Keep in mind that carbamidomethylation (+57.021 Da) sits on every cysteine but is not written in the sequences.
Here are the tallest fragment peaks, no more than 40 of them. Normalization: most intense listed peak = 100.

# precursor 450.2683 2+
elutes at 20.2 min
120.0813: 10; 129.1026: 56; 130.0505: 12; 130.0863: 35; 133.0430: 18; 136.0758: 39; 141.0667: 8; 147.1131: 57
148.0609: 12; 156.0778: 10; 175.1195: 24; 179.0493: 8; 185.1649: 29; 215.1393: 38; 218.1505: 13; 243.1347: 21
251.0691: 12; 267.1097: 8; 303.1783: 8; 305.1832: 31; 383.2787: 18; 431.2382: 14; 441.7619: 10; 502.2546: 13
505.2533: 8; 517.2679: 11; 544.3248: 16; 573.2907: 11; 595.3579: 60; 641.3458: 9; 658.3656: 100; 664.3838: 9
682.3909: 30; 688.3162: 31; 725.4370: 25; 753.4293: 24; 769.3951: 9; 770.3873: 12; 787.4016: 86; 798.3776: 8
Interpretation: RIIPDSAK
Estimated probability: 95%
Other possibilities: none close
Molecular formula: C39H70N12O12
Precursor error: -1.7 ppm
Matched intensity: 40%
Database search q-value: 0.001
Species: Aspergillus oryzae
Stretches of unproven order: R1-I3, P4-D5
Marked peaks:
120.0813: 10 ?; 129.1026: 56 y1-H2O; 130.0505: 12 ?; 130.0863: 35 y1-NH3; 133.0430: 18 ?; 136.0758: 39 ?; 141.0667: 8 ?; 147.1131: 57 y1
148.0609: 12 ?; 156.0778: 10 ?; 175.1195: 24 ?; 179.0493: 8 ?; 185.1649: 29 ?; 215.1393: 38 ?; 218.1505: 13 y2; 243.1347: 21 ?
251.0691: 12 ?; 267.1097: 8 ?; 303.1783: 8 ?; 305.1832: 31 y3; 383.2787: 18 b3; 431.2382: 14 ?; 441.7619: 10 p-NH3++; 502.2546: 13 ?
505.2533: 8 ?; 517.2679: 11 y5; 544.3248: 16 ?; 573.2907: 11 ?; 595.3579: 60 b5; 641.3458: 9 ?; 658.3656: 100 ?; 664.3838: 9 b6-H2O
682.3909: 30 b6; 688.3162: 31 ?; 725.4370: 25 a7; 753.4293: 24 b7; 769.3951: 9 ?; 770.3873: 12 ?; 787.4016: 86 ?; 798.3776: 8 ?

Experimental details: Organisms in this study: Lathyrus oleraceus and Aspergillus oryzae RIB40. Recorded for this sample: material: aqueous extract of colonized pea; time: 7 days; medium: whole yellow pea (solid-state fermentation). Proteins were proteolysed with trypsin. The experiment used Orbitrap Exploris 480 as its mass spectrometer.